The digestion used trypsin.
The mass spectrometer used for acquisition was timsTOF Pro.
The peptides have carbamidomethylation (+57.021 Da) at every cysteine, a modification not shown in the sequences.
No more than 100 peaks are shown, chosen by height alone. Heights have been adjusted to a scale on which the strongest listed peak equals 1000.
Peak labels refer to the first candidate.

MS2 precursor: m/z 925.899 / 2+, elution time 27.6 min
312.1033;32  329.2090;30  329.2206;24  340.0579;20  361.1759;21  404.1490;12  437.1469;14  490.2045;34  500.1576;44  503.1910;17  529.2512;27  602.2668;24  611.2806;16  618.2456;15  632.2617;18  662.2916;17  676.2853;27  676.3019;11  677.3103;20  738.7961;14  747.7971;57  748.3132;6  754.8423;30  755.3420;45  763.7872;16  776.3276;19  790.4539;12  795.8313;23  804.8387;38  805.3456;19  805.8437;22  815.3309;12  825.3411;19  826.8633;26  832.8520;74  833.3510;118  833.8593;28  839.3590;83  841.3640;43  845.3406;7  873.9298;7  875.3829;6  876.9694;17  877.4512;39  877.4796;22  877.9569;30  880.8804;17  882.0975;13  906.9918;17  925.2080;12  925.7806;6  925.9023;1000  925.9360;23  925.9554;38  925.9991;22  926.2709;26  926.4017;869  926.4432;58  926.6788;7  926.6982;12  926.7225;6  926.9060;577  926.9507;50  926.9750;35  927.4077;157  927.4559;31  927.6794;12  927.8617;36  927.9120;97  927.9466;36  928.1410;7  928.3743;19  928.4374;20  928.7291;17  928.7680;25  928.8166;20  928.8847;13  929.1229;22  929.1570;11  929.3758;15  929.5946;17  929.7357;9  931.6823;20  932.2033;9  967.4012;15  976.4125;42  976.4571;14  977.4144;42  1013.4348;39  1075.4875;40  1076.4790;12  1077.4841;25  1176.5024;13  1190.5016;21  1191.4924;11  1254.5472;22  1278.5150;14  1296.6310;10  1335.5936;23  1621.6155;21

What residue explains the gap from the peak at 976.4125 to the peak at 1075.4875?
Difference 99.0750, in line with valine (V) (residue mass 99.0684).

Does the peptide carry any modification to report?
Modifications to report: none.

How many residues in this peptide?
16 residues.

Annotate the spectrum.
- 361.18: y3 +EGR
- 676.30: y5 +WE
- 839.36: y6 +Y
- 976.41: y7 +H
- 1075.49: y8 +V
- 1190.50: y9 +D
- 747.80: y12++ +CGS
- 832.85: y14++ +GI
- 776.33: b8
- 875.38: b9 +V
- 529.25: y8-H2O++
- 738.80: y12-H2O++
- 795.83: y13-NH3++
- 925.90: prec++
- 833.35: y14++ M+1
- 833.86: y14++ M+2
- 977.41: y7 M+1

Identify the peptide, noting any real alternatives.
SVGICGSDVHYWEEGR
Confidence: 99%

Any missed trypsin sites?
No site was missed.

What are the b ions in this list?
b8 and b9.

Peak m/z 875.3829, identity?
Identity of m/z 875.3829: b9 - the first 9 residues (SVGICGSDV), charge 1+.

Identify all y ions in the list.
y3, y5, y6, y7, y8, y9, y12 and y14.